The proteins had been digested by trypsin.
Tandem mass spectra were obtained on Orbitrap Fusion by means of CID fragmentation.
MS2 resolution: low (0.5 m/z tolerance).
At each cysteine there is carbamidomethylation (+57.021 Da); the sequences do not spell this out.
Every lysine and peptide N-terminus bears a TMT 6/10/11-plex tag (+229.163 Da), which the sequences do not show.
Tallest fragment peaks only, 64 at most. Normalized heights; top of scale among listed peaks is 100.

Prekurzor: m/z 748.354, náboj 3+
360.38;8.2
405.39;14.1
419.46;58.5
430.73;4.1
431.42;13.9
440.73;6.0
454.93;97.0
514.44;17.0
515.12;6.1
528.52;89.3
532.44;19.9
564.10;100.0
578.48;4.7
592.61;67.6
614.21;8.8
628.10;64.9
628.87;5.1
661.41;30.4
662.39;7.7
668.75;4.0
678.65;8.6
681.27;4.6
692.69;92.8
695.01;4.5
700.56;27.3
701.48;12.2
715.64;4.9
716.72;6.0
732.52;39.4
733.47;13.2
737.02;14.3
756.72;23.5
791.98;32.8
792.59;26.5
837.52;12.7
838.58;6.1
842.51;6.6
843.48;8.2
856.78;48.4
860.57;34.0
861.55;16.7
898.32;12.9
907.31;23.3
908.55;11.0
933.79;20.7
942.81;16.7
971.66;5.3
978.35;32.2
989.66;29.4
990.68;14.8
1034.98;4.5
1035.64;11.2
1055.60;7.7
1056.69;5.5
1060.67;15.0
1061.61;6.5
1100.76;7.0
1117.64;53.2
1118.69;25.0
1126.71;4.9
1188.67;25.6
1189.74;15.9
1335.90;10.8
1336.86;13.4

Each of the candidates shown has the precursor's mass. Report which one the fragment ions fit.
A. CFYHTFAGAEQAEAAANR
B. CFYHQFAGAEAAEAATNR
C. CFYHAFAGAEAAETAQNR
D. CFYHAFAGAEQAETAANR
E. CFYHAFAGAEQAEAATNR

D, peptide CFYHAFAGAEQAETAANR.

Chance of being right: 0.99
Peak annotations:
564.10 → b7(2+)
454.93 → b5(2+)
692.69 → b10(2+)
528.52 → b6(2+)
592.61 → b8(2+)
628.10 → b9(2+)
419.46 → b4(2+)
1117.64 → y11
856.78 → b13(2+)
732.52 → y7
860.57 → y8
791.98 → b12(2+)
978.35 → b16(2+)
661.41 → y6
989.66 → y9
700.56 → b3
1188.67 → y12
1118.69 → y11 13C
756.72 → b11(2+)
907.31 → b14(2+)
933.79 → b15-18(2+)
532.44 → y5
514.44 → y5-18
861.55 → y8 13C
942.81 → b15(2+)
1189.74 → y12 13C
1060.67 → y10
990.68 → y9 13C
431.42 → y4
733.47 → y7 13C
837.52 → b4
701.48 → b3 13C
1335.90 → y13
360.38 → y3
843.48 → y8-17
1055.60 → b6
662.39 → y6 13C
842.51 → y8-18
1061.61 → y10 13C
838.58 → b4 13C
1056.69 → b6 13C
971.66 → y9-18
1126.71 → b7
695.01 → y14-18(2+)
1034.98 → b17(2+)
668.75 → y13(2+)